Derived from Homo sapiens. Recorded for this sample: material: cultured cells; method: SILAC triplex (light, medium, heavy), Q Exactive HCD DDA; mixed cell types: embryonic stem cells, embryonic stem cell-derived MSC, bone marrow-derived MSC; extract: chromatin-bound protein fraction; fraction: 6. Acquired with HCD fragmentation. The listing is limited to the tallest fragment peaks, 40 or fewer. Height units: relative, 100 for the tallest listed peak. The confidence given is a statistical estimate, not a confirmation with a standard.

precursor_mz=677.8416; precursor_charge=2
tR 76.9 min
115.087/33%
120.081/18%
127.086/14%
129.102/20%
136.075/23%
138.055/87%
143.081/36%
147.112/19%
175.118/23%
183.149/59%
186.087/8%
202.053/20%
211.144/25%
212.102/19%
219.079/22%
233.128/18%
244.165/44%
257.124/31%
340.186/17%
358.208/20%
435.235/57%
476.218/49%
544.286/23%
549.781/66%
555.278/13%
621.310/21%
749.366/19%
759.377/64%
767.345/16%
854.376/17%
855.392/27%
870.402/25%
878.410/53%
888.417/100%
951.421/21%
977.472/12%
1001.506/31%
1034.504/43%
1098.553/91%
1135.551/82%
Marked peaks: 147.112 [y1 +K], 244.165 [y2 +P], 358.208 [y3 +N], 544.286 [y4 +W], 759.377 [y6 +SQ], 888.417 [y7 +E], 1001.506 [y8 +I], 1098.553 [y9 +P], 549.781 [y9^2], 143.081 [b2 +AA], 257.124 [b3 +N], 129.102 [y1-H2O], 870.402 [y7-H2O], 115.087 [a2], 183.149 [int PI-CO], 186.087 [int AN], 211.144 [int PI], 212.102 [int NP], 340.186 [int PIE], 555.278 [int PIESQ]
Call: AANPIESQWNPK (0.99)
Molecular formula: C60H91N17O19; Monoisotopic mass: 1353.6677 Da; Mass error: +0.7 ppm; Cleavages seen: 9 of 11; From protein: DNA replication licensing factor MCM4 (MCM4, P33991); Taxon: Homo sapiens; Neutral mass: 1353.669 Da